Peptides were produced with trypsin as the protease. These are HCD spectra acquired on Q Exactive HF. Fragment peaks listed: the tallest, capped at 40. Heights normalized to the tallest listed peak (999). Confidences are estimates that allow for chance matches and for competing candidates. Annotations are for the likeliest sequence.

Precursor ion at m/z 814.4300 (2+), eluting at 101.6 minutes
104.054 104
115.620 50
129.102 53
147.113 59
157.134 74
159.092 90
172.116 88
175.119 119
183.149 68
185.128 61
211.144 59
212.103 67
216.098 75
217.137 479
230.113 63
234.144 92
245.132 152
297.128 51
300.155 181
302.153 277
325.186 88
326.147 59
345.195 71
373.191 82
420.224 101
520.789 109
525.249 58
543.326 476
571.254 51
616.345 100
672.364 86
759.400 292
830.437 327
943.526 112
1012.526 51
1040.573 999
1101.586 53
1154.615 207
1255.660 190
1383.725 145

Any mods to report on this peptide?
Modifications to report: none.

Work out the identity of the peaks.
mz,ion
104.054,imm(M)
157.134,int(LA-CO)
175.119,y1
183.149,int(PL-CO)
185.128,int(LA)
211.144,int(PL)
212.103,int(NP)
216.098,int(TN)
217.137,a2
230.113,int(GAT)
245.132,b2
302.153,b3
325.186,int(NPL)
345.195,a4
373.191,b4
520.789,y10(2+)
543.326,y5
571.254,b6-NH3
672.364,y6
759.400,y7
830.437,y8
943.526,y9
1040.573,y10
1154.615,y11
1255.660,y12
1383.725,y14

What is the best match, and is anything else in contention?
MIGATNPLASEPGTIR (99%)

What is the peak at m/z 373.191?
The annotation at m/z 373.191 is b4, which stands for the first 4 residues (MIGA), charge 1+.

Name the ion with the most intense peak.
The identity of the m/z 1040.573 peak is y10: the last 10 residues (PLASEPGTIR), charge 1+.